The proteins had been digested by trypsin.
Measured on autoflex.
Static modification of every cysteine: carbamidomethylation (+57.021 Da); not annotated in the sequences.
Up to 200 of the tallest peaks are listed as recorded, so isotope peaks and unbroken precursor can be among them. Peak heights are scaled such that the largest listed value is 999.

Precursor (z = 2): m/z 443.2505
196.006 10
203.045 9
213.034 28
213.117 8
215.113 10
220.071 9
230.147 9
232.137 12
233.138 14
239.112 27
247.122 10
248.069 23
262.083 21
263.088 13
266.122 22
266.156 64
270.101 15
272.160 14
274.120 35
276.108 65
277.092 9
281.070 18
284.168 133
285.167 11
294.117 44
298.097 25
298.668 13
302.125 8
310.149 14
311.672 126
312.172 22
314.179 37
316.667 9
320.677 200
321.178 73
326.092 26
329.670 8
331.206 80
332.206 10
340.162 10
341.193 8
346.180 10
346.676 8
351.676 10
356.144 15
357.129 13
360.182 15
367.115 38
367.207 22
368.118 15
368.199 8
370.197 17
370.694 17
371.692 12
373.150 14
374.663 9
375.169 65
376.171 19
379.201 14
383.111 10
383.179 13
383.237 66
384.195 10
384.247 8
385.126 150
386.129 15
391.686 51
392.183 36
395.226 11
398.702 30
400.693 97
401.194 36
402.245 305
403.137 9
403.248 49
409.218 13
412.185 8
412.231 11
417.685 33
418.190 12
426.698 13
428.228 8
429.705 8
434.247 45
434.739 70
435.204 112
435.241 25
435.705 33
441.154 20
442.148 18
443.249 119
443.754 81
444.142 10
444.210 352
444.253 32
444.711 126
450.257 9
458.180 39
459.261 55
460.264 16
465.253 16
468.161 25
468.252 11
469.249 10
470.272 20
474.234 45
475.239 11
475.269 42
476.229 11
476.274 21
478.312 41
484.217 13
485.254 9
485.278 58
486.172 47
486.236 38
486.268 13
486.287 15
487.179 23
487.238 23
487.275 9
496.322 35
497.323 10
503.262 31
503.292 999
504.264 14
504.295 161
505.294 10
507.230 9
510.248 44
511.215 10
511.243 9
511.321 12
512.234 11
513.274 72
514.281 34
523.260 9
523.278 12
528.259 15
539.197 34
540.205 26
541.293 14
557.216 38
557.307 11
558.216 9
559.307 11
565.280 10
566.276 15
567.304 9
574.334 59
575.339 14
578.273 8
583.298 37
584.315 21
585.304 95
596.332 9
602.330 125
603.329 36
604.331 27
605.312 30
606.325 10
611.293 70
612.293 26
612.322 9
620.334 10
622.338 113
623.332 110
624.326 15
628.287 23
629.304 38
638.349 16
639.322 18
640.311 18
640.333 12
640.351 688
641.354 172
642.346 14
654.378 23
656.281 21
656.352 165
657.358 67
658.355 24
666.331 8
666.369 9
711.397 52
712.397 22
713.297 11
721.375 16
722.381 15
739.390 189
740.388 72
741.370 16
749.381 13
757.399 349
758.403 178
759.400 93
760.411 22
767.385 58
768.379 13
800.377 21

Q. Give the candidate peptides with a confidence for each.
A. KTCIVHK [firm]

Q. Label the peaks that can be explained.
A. 284.168 (y2) | 383.237 (y3) | 496.322 (y4) | 656.352 (y5) | 757.399 (y6) | 379.201 (y6^2) | 230.147 (b2) | 503.262 (b4) | 602.330 (b5) | 739.390 (b6) | 370.197 (b6^2) | 478.312 (y4-H2O) | 639.322 (y5-NH3) | 370.694 (y6-NH3^2) | 373.150 (b3-NH3) | 485.254 (b4-H2O) | 486.236 (b4-NH3) | 584.315 (b5-H2O) | 585.304 (b5-NH3) | 721.375 (b6-H2O) | 475.269 (a4) | 574.334 (a5) | 711.397 (a6) | 434.247 (parent-H2O^2) | 434.739 (parent-NH3^2) | 443.249 (parent^2) | 375.169 (internal TCI) | 474.234 (internal TCIV) | 510.248 (internal CIVH) | 376.171 (internal TCI isotope) | 435.241 (parent-NH3^2 isotope) | 443.754 (parent^2 isotope) | 444.253 (parent^2 2nd isotope) | 475.239 (internal TCIV isotope) | 476.274 (a4 isotope) | 497.323 (y4 isotope) | 504.264 (b4 isotope) | 575.339 (a5 isotope) | 603.329 (b5 isotope) | 604.331 (b5 2nd isotope) | 657.358 (y5 isotope) | 712.397 (a6 isotope) | 722.381 (b6-H2O isotope) | 740.388 (b6 isotope) | 758.403 (y6 isotope) | 759.400 (y6 2nd isotope)
Apparently also in the isolation window: SCHTAVGR/2 at m/z 444.21, with 232.137 (y2) | 248.069 (b2) | 331.206 (y3) | 385.126 (b3) | 402.245 (y4) | 486.172 (b4) | 503.292 (y5) | 640.351 (y6) | 656.281 (b6) | 713.297 (b7) | 800.377 (y7)